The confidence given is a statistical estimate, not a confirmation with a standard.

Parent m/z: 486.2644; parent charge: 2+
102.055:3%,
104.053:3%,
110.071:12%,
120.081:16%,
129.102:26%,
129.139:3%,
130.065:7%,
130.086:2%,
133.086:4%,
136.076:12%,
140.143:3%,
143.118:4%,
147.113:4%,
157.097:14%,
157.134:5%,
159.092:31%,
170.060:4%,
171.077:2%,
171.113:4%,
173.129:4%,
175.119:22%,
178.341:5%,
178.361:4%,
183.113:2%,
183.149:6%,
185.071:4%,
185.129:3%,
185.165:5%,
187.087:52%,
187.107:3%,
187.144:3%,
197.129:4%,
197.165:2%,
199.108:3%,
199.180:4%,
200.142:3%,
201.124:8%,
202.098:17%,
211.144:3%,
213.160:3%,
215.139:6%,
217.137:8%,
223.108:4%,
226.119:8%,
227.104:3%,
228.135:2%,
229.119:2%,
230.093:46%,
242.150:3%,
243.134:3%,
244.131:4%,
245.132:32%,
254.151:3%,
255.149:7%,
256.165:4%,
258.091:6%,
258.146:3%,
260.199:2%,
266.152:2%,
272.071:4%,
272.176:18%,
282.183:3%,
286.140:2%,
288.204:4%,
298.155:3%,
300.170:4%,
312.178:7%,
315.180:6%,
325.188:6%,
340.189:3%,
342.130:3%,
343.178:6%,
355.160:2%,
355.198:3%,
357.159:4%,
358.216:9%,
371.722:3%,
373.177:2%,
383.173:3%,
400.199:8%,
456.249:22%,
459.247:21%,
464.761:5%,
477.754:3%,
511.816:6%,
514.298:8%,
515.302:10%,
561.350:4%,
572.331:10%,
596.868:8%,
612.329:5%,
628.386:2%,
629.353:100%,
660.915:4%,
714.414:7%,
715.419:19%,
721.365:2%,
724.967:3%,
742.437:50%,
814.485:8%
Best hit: (+43.01)-WLGLFHR (confidence 0.85)
PTMs: carbamylation on the N-terminus | Molecular formula: C47H66N14O9 | Calculated mass: 970.5137 Da | Mass error: +0.5 ppm | Share of listed intensity explained: 43% | Bond coverage: 6 of 6 | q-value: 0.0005 | Order taken from the database: none
Interpreted peaks:
Imm-H: 110.071
Imm-F: 120.081
int(LG-CO): 143.118
Imm-W: 159.092
int(LG): 171.113
y1: 175.119
a1: 202.098
b1: 230.093
y2: 312.178
y5(2+): 315.180
b2: 343.178
y6(2+): 371.722
b3: 400.199
y3: 459.247
precursor-NH3(2+): 477.754
y4: 572.331
y5-NH3: 612.329
y5: 629.353
y6: 742.437

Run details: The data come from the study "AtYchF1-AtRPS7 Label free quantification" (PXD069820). The sample was obtained from Arabidopsis thaliana. Conditions of this sample: material: whole seedlings; time: 11 days old. The proteins were cleaved with trypsin. Spectra were recorded on Orbitrap Fusion Lumos using HCD fragmentation.